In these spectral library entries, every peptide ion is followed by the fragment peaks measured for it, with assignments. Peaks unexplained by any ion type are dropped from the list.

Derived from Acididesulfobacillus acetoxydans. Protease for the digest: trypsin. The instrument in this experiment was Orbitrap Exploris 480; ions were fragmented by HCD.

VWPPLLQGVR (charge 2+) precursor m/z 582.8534
x: 129.103 h: 109 annotation: int GV-CO; x: 157.099 h: 25 annotation: int GV; x: 159.093 h: 23 annotation: imm. W; x: 175.120 h: 63 annotation: y1; x: 183.151 h: 37 annotation: int PL-CO;
x: 211.144 h: 26 annotation: int PL; x: 258.162 h: 94 annotation: a2; x: 286.157 h: 92 annotation: b2; x: 391.751 h: 129 annotation: y7(2+); x: 440.277 h: 999 annotation: y8(2+);
x: 572.355 h: 49 annotation: y5; x: 685.442 h: 58 annotation: y6; x: 782.492 h: 234 annotation: y7; x: 879.547 h: 407 annotation: y8
Probability: 99%

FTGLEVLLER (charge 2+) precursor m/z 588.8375
x: 102.056 h: 148 annotation: imm. E; x: 120.081 h: 791 annotation: imm. F; x: 175.120 h: 433 annotation: y1; x: 215.139 h: 184 annotation: int LE-CO; x: 221.130 h: 461 annotation: a2;
x: 243.137 h: 155 annotation: int LE; x: 249.124 h: 120 annotation: b2; x: 288.136 h: 306 annotation: b3-H2O; x: 306.146 h: 131 annotation: b3; x: 629.403 h: 383 annotation: y5;
x: 758.438 h: 384 annotation: y6; x: 928.553 h: 999 annotation: y8; x: 1029.589 h: 296 annotation: y9
Probability: 99%

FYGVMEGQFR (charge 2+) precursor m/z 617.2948
x: 101.072 h: 143 annotation: imm. Q; x: 120.081 h: 784 annotation: imm. F; x: 136.077 h: 498 annotation: imm. Y; x: 175.120 h: 211 annotation: y1; x: 283.146 h: 612 annotation: a2;
x: 311.141 h: 208 annotation: b2; x: 368.163 h: 218 annotation: b3; x: 507.269 h: 178 annotation: y4; x: 636.311 h: 156 annotation: y5; x: 767.354 h: 619 annotation: y6;
x: 866.425 h: 109 annotation: y7; x: 923.447 h: 999 annotation: y8; x: 1086.512 h: 112 annotation: y9
Probability: 99%

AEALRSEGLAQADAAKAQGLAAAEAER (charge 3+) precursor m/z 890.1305
x: 101.072 h: 76 annotation: imm. Q; x: 175.121 h: 114 annotation: y1; x: 200.141 h: 116 annotation: int AK; x: 375.202 h: 120 annotation: y3; x: 575.281 h: 111 annotation: y5;
x: 599.322 h: 83 annotation: b12(2+); x: 607.831 h: 296 annotation: y12(2+); x: 646.319 h: 169 annotation: y6; x: 656.832 h: 235 annotation: b13(2+); x: 678.872 h: 199 annotation: y14(2+);
x: 679.371 h: 208 annotation: y14(2+) 13C; x: 692.348 h: 127 annotation: b14(2+); x: 717.354 h: 291 annotation: y7; x: 757.392 h: 117 annotation: b7; x: 818.427 h: 179 annotation: b17-H2O(2+);
x: 818.937 h: 210 annotation: b17-NH3(2+); x: 823.434 h: 116 annotation: y25(3+); x: 827.436 h: 486 annotation: b17(2+); x: 830.442 h: 138 annotation: y8; x: 884.122 h: 134 annotation: precursor-H2O(3+);
x: 884.457 h: 407 annotation: precursor-NH3(3+); x: 887.461 h: 548 annotation: y9; x: 927.493 h: 201 annotation: b9; x: 998.531 h: 296 annotation: b10; x: 1015.522 h: 631 annotation: y10;
x: 1086.557 h: 999 annotation: y11; x: 1126.599 h: 132 annotation: b11; x: 1197.636 h: 100 annotation: b12; x: 1214.651 h: 238 annotation: y12; x: 1285.688 h: 116 annotation: y13;
x: 1312.665 h: 345 annotation: b13; x: 1383.702 h: 163 annotation: b14; x: 1454.731 h: 400 annotation: b15; x: 1471.753 h: 90 annotation: y15
Probability: 99%